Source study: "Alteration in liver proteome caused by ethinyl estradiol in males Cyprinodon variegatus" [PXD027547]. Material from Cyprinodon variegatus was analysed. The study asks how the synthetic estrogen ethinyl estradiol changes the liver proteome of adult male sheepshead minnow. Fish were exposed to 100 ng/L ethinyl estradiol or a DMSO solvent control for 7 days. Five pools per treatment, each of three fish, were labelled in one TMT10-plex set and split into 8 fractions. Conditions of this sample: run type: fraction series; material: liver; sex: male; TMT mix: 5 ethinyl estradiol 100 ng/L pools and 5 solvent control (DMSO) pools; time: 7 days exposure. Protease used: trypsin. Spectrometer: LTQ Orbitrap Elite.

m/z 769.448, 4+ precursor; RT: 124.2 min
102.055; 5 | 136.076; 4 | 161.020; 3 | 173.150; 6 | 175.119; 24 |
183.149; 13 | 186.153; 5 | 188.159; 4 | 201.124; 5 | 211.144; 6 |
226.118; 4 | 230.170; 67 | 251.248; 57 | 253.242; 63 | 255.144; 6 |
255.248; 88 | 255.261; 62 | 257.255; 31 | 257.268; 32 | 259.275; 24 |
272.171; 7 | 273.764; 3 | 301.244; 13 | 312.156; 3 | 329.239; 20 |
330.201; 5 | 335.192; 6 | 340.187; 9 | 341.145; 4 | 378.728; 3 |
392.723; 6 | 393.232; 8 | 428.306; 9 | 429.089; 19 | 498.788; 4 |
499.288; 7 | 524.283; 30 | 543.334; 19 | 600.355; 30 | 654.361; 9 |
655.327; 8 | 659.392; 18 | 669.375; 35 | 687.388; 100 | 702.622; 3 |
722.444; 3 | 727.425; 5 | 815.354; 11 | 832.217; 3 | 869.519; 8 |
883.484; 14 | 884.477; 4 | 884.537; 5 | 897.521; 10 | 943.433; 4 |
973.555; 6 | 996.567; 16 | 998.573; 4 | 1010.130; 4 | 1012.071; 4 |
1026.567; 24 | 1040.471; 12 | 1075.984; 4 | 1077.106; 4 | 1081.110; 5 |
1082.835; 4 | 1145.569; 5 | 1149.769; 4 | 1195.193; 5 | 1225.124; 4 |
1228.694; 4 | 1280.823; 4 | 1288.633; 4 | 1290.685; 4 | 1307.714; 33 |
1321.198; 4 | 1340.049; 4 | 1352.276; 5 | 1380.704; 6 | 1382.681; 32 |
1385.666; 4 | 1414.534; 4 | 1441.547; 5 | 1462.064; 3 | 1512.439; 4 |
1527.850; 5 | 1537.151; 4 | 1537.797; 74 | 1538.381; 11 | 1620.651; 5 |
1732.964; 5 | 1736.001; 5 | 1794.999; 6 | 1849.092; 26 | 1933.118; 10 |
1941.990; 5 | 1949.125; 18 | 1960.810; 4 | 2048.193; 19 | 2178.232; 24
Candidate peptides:
1. [+229.1629]-VVDGSPIEVTLAK[+229.1629]PVDK[+229.1629]DSYVR - 99%
Mods: a TMT 6/10/11-plex tag on the N-terminus, a TMT 6/10/11-plex tag on K13 and a TMT 6/10/11-plex tag on K17
Molecular formula: C130[13C]12H235N30[15N]3O41
Calculated mass: 3073.7632 Da
Intensity explained: 39%
Bonds covered: 13 of 21
Protein: APOBEC1 complementation factor (A0A3Q2CSH6)
Location: 291-312
Precursor neutral mass: 3073.763 Da
Explained peaks: 175.119 is y1, 524.283 is y4, 996.567 is y6, 498.788 is y6++, 1307.714 is y9, 654.361 is y9++, 1736.001 is y11, 1849.092 is y12, 329.239 is b1, 428.306 is b2, 543.334 is b3, 600.355 is b4, 687.388 is b5, 897.521 is b7, 1026.567 is b8, 884.537 is b13++, 1290.685 is y9-NH3, 1933.118 is y13-NH3, 1081.110 is y15-NH3++, 669.375 is b5-H2O, 301.244 is a1, 659.392 is a5, 998.573 is a8, 312.156 is int. PVD, 340.187 is int. PIE, 102.055 is immonium E, 136.076 is immonium Y, 230.170 is tag ion